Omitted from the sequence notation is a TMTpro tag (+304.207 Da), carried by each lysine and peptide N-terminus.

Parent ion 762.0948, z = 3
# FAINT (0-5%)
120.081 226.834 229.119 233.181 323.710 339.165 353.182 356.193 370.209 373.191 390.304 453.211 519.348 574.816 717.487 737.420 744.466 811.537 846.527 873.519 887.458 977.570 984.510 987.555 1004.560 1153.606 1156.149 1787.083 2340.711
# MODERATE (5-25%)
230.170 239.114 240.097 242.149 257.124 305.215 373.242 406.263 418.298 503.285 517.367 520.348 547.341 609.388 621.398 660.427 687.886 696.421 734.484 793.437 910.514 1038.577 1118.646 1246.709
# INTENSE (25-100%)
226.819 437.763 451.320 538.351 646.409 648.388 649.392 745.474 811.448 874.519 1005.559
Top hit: IVEVEMIQQVDSASK
Conf.: 99%
Monoisotopic mass: 2283.2641 Da
Precursor error: -0.7 ppm
Explained intensity: 59%
Bond coverage: 14 of 14
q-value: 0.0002
Protein: Uncharacterized protein (Bd2369, Q6MKL9)
Position in protein: 463-477
Protein's organism: Bdellovibrio bacteriovorus
Ion assignments: 451.32 y1; 538.35 y2; 609.39 y3; 696.42 y4; 811.45 y5; 910.51 y6; 1038.58 y7; 418.30 b1; 517.37 b2; 646.41 b3; 745.47 b4; 874.52 b5; 1005.56 b6; 1118.65 b7; 1246.71 b8; 793.44 y5-H2O; 574.82 y8-H2O^2+; 987.56 b6-H2O; 390.30 a1; 717.49 a4; 846.53 a5; 977.57 a6; 229.12 int VE; 242.15 int IQ; 257.12 int QQ; 356.19 int QQV; 370.21 int IQQ; 373.19 int MIQ; 305.22 cleaved tag

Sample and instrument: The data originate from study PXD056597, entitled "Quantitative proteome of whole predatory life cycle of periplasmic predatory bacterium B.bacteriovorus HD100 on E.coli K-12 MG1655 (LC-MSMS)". The sample comes from Bdellovibrio bacteriovorus HD100. Protein cleavage by trypsin. Instrument = Orbitrap Fusion Lumos.